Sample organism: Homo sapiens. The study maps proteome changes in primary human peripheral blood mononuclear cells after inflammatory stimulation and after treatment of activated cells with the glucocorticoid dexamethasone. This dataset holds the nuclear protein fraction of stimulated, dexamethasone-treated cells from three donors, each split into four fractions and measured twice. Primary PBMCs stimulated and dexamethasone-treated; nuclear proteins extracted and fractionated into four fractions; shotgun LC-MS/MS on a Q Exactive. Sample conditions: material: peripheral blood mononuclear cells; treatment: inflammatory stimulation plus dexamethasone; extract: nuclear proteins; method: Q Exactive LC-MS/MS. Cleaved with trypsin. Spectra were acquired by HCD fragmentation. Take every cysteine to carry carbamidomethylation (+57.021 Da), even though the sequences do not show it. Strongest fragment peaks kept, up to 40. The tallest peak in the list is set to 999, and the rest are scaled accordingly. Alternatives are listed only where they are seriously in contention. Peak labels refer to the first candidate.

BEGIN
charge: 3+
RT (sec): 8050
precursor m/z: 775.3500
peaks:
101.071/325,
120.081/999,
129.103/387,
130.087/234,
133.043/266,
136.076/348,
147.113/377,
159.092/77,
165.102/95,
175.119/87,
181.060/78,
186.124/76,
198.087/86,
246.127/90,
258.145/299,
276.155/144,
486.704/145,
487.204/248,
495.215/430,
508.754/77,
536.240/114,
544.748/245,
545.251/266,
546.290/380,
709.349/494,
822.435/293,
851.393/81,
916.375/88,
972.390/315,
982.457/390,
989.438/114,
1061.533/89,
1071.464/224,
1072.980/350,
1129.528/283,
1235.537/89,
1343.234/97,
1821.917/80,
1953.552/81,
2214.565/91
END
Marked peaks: 147.113 (y1), 276.155 (y2), 546.290 (y5), 709.349 (y6), 822.435 (y7), 982.457 (y8), 1129.528 (y9), 129.103 (y1-H2O), 130.087 (y1-NH3), 258.145 (y2-H2O), 120.081 (imm(F)), 133.043 (imm(C(cam))), 136.076 (imm(Y))
Putative IDs:
1. [Carbamyl]-M[Oxidation]NCDRVFNVFCLYGNVEK	0.90
Modified residues: carbamylation on the N-terminus and oxidation on M1
Theoretical neutral mass: 2323.0184 Da
Precursor error: +4.2 ppm
Explained intensity: 54%
Bond coverage: 7 of 17
Source protein: Heterogeneous nuclear ribonucleoprotein L (HNRNPL, P14866)
Residues whose order the peaks leave open: M1-V9, G14-V16